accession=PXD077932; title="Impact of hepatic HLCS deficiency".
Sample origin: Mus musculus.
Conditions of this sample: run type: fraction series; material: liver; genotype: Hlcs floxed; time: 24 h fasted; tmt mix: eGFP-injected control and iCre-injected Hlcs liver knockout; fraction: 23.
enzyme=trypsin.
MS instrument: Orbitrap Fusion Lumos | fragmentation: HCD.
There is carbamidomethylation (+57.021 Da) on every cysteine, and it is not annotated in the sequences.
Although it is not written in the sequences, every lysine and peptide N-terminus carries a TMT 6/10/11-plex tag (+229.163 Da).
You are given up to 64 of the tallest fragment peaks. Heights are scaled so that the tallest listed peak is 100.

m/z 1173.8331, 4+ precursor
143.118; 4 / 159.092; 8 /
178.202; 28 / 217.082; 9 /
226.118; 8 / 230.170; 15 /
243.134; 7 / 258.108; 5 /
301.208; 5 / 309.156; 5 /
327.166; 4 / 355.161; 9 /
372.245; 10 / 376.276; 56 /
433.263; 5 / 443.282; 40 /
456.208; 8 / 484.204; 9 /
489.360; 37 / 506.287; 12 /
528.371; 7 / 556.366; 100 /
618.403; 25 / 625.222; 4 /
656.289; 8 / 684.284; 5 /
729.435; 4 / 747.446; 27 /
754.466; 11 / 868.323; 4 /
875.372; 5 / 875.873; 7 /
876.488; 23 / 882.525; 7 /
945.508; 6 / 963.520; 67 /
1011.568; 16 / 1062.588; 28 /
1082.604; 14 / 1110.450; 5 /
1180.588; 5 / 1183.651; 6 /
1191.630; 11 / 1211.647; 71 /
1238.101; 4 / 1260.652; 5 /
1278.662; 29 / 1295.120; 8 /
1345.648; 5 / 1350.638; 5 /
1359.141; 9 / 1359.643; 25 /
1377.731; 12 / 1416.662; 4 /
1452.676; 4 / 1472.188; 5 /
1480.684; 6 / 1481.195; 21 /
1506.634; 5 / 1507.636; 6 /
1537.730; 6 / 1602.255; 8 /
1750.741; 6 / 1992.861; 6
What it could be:
1. AAALPTQEAEPQEEAEVVHEDNEWGIELVSEVSEEELK | very high, 99%
Calculated monoisotopic mass: 4691.3020 Da
Mass error: +0.3 ppm
Explained intensity: 83%
Taxon: Mus musculus
Measured neutral mass: 4691.303 Da
Residues the ladder does not order: P5-T6, P11-E23, W24-G25, I26-L28
Peak labels:
y1+: 376.28
y2+: 489.36
y3+: 618.40
y4+: 747.45
y5+: 876.49
y6+: 963.52
y7+: 1062.59
y8+: 1191.63
y9+: 1278.66
y10+: 1377.73
b1+: 301.21
b2+: 372.25
b3+: 443.28
b4+: 556.37
b6+: 754.47
b7+: 882.53
b8+: 1011.57
b9+: 1082.60
b10+: 1211.65
b23++: 1359.14
b25++: 1480.68
y4-H2O+: 729.44
y6-H2O+: 945.51
y9-H2O+: 1260.65
b23-NH3++: 1350.64
b25-NH3++: 1472.19
a4+: 528.37
a10+: 1183.65
int SE: 217.08
int PQ: 226.12
int IE: 243.13
int QE: 258.11
int PTQ-H2O: 309.16
int PTQ: 327.17
int EPQ: 355.16
int PTQE: 456.21
int EPQE: 484.20
int PTQEAE: 656.29
int PQEEAE: 684.28
imm W: 159.09
intact tag: 230.17
b23++ M+1: 1359.64